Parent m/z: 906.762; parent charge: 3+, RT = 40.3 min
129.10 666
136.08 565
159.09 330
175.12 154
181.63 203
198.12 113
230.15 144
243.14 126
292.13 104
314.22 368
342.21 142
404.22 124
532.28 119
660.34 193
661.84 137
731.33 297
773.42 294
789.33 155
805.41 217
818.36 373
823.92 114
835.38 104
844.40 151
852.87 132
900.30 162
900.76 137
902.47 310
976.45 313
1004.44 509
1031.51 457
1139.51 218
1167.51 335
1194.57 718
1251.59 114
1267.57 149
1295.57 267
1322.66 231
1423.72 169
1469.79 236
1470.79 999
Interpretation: SRTEAE[+57.0215]SWYQTKYEELQQTAGR, 0.30 / SRTE[+57.0215]AESWYQTKYEELQQTAGR, 0.25 / [+57.0215]-SRTEAESWYQTKYEELQQTAGR, 0.15 / something unlisted, 0.30
The site of the modification is ambiguous.
Peak assignments, assuming the first:
ion	m/z
y10	1194.57
immonium Y	136.08
b8	1004.44
y9	1031.51
b7	818.36
b9	1167.51
immonium W	159.09
a8	976.45
y8	902.47
b6	731.33
y7	773.42
b10	1295.57
y11	1322.66
a9	1139.51
y6	660.34
y12	1423.72
y1	175.12
b13 2+	844.40
a10	1267.57
int(TK)	230.15
y11 2+	661.84
parent-H2O 3+	900.76
y4	404.22
y5	532.28
b13-H2O 2+	835.38
int(YQ)	292.13

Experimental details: Sample from Mus musculus. Sample details: material: keratinocytes; genotype: Cre-inducible TurboID-MAP3K1 transgenic. The enzyme used for digestion was trypsin. Instrument used: Orbitrap Eclipse. Fragmentation used: HCD.